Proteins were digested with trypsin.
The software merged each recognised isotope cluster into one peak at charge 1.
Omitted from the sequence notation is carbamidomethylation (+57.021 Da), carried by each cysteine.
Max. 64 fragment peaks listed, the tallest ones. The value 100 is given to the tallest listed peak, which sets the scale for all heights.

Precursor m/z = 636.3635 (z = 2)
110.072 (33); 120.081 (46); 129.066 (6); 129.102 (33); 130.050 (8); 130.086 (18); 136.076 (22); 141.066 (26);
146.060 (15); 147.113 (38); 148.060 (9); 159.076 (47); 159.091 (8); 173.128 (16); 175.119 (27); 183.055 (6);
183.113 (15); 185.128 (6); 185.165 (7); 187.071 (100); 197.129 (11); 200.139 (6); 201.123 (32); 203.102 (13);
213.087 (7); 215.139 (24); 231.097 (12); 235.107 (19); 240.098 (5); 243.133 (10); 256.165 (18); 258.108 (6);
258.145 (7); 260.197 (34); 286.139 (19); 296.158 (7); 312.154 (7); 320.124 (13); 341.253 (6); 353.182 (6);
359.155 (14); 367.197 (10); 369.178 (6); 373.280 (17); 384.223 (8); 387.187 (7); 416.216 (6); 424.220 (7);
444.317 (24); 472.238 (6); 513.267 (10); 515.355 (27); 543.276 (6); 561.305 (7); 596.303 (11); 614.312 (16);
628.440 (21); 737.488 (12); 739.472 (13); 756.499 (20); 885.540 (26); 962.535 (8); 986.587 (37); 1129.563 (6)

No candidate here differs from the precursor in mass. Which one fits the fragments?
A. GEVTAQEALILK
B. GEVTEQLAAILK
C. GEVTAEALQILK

B.

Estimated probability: 99%
Identified fragments:
| m/z | ion |
|---|---|
| 129.102 | y1-H2O |
| 130.086 | y1-NH3 |
| 147.113 | y1 |
| 159.076 | a2 |
| 173.128 | VT-CO internal |
| 183.113 | VT-H2O internal |
| 185.128 | LA internal |
| 187.071 | b2 |
| 201.123 | VT internal |
| 203.102 | TE-CO internal |
| 213.087 | TE-H2O internal |
| 231.097 | TE internal |
| 240.098 | EQ-H2O internal |
| 256.165 | LAA internal |
| 258.108 | EQ internal |
| 258.145 | a3 |
| 260.197 | y2 |
| 286.139 | b3 |
| 359.155 | TEQ internal |
| 369.178 | b4-H2O |
| 373.280 | y3 |
| 384.223 | QLAA internal |
| 387.187 | b4 |
| 444.317 | y4 |
| 472.238 | TEQL internal |
| 515.355 | y5 |
| 628.440 | y6 |
| 739.472 | y7-NH3 |
| 756.499 | y7 |
| 885.540 | y8 |
| 986.587 | y9 |